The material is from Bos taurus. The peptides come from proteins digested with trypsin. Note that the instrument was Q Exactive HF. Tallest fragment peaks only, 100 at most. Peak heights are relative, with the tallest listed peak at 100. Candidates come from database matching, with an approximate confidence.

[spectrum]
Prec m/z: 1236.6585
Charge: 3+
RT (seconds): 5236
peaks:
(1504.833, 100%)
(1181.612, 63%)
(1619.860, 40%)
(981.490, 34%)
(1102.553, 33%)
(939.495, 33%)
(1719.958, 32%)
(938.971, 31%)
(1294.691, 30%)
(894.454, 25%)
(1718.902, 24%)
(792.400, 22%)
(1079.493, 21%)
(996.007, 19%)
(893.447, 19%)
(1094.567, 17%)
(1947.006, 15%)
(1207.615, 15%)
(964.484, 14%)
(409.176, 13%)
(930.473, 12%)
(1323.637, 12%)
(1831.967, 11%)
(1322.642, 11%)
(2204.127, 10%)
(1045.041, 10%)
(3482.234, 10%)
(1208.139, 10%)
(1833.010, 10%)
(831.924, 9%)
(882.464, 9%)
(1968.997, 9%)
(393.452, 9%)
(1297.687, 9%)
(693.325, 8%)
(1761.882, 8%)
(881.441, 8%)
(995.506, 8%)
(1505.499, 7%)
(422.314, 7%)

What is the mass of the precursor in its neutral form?
With 1.00728 as the proton mass, (m/z − 1.00728) × 3 = 3706.954 Da.

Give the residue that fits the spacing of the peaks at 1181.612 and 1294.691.
A residue mass of 113.084, that of leucine or isoleucine (L/I), matches the observed gap of 113.079.

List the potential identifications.
HVGDLGNVTADKN[Deamidated]GVAIVDIVDPLISLSGEYSIIGR (95%)

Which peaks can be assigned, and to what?
409.176 [b(4)+]; 693.325 [b(7)+]; 792.400 [b(8)+]; 831.924 [b(17)++]; 881.441 [b(18)++]; 893.447 [b(9)+]; 894.454 [y(8)+]; 930.473 [b(19)-NH3++]; 938.971 [b(19)++]; 964.484 [b(10)+]; 981.490 [y(9)+]; 995.506 [b(20)++]; 1045.041 [b(21)++]; 1079.493 [b(11)+]; 1094.567 [y(10)+]; 1102.553 [b(22)++]; 1181.612 [y(11)+]; 1207.615 [b(12)+]; 1294.691 [y(12)+]; 1322.642 [b(13)+]; 1323.637 [b(13)+ isotope]; 1504.833 [y(14)+]; 1619.860 [y(15)+]; 1718.902 [y(16)+]; 1761.882 [b(18)+]; 1831.967 [y(17)+]; 1947.006 [y(18)+]; 2204.127 [b(22)+]

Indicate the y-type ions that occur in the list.
y8, y9, y10, y11, y12, y14, y15, y16, y17 and y18.

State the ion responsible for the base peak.
m/z 1504.833, ion y(14)+, the last 14 residues (PLISLSGEYSIIGR), charge 1+.

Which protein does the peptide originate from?
Superoxide dismutase [Cu-Zn] (SOD1, P00442), residues 79 to 114; the same sequence is also encoded elsewhere (other genes: 2).

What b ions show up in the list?
b4, b7, b8, b9, b10, b11, b12, b13, b17, b18, b19, b20, b21 and b22.